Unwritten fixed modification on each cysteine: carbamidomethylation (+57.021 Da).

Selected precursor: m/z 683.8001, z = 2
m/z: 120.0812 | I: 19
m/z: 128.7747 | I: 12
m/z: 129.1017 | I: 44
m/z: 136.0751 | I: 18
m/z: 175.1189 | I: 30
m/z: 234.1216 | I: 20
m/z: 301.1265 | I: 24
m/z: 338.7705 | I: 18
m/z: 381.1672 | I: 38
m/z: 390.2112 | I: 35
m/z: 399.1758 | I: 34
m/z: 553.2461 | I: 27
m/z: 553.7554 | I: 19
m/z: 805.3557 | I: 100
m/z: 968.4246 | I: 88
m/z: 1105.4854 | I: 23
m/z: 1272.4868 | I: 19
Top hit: NFHYHYDTNR
Est. probability: 99%
Other contenders: none
Elemental formula: C61H79N19O18; Calculated mass: 1365.5850 Da; Precursor mass error: +0.4 ppm; Share of listed intensity explained: 76%; Bonds covered: 5 of 9; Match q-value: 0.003
Peak annotations: y6 805.3557 | y7 968.4246 | b3-H2O 381.1672 | y3 390.2112 | b3 399.1758 | y1 175.1189 | y8++ 553.2461 | y8 1105.4854 | a2 234.1216 | immonium F 120.0812 | immonium Y 136.0751

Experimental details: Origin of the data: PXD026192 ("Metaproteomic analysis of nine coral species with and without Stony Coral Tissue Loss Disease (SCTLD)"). Sample conditions: organism: Meandrina meandrites; material: coral nubbin (tissue with skeleton). Peptides were produced with trypsin as the protease. The peptides were measured on Orbitrap Fusion Lumos.